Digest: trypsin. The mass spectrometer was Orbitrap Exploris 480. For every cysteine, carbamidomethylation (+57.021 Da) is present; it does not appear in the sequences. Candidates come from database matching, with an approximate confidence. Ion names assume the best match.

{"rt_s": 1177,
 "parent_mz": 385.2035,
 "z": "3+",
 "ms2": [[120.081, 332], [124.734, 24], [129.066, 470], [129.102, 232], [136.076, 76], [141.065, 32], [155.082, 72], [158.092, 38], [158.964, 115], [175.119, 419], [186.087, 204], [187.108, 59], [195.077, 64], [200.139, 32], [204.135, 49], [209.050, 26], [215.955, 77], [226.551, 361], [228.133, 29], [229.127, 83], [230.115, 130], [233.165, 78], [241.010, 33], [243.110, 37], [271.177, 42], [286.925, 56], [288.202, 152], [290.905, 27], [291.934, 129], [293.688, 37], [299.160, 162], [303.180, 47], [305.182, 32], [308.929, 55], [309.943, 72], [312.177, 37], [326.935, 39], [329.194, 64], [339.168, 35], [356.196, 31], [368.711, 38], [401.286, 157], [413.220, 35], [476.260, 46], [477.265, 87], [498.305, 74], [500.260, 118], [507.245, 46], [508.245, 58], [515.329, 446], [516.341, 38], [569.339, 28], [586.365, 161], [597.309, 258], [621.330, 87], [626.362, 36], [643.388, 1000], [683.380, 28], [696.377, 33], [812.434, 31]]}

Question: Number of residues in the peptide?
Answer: 10 residues in total.

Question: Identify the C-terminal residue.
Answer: R, that is, arginine.

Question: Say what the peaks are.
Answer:
- 175.12: y1 +R
- 312.18: y2 +H
- 413.22: y3 +T
- 500.26: y4 +S
- 597.31: y5 +P
- 299.16: y5^2
- 696.38: y6 +V
- 230.12: b2 +TQ
- 158.09: y1-NH3

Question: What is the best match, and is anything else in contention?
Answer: TQLDVPSTHR
Probability: 99%

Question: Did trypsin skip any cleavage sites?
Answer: Zero missed sites.

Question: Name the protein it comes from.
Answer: phosphoserine transaminase (FOMPIDRAFT_1126374, S8E013, Fomitopsis schrenkii), residues 63 to 72.

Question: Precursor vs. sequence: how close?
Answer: Calc. m/z 385.2035, error -0.1 ppm.